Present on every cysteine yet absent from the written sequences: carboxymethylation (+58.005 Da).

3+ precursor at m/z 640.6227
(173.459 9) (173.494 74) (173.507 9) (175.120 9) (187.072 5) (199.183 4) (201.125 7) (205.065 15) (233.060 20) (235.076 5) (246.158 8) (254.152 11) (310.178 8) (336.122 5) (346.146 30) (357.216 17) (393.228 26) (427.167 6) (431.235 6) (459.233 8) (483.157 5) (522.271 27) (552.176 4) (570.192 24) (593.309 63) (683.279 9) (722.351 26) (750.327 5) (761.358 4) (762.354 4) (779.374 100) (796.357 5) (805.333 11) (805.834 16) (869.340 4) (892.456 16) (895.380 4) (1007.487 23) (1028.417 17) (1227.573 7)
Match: ACLISM(ox)GYDLGEAEFAR [99%]
Calculated monoisotopic mass: 1918.8441 Da
Precursor mass error: +1.1 ppm
Bond coverage: 14 of 16
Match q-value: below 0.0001
Protein match: Actinin alpha 2 (ACTN2, A0A8D1QD64)
Residues: 780-796
Fragment ions: 175.120 y1+ | 246.158 y2+ | 393.228 y3+ | 522.271 y4+ | 593.309 y5+ | 722.351 y6+ | 779.374 y7+ | 892.456 y8+ | 1007.487 y9+ | 1227.573 y11+ | 233.060 b2+ | 346.146 b3+ | 459.233 b4+ | 750.327 b7+ | 1028.417 b9+ | 761.358 y7-H2O+ | 762.354 y7-NH3+ | 895.380 b8-H2O+ | 205.065 a2+ | 431.235 a4+ | 187.072 int(GE) | 201.125 int(IS) | 235.076 int(SM(ox)) | 336.122 int(GYD) | 483.157 int(M(ox)GYD)

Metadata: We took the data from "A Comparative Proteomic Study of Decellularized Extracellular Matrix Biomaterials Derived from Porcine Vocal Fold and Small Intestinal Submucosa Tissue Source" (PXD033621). Taxonomy: Sus scrofa. Experimental condition: material: vocal fold; treatment: decellularized. Protease used: trypsin. Instrument for these spectra: Orbitrap Fusion.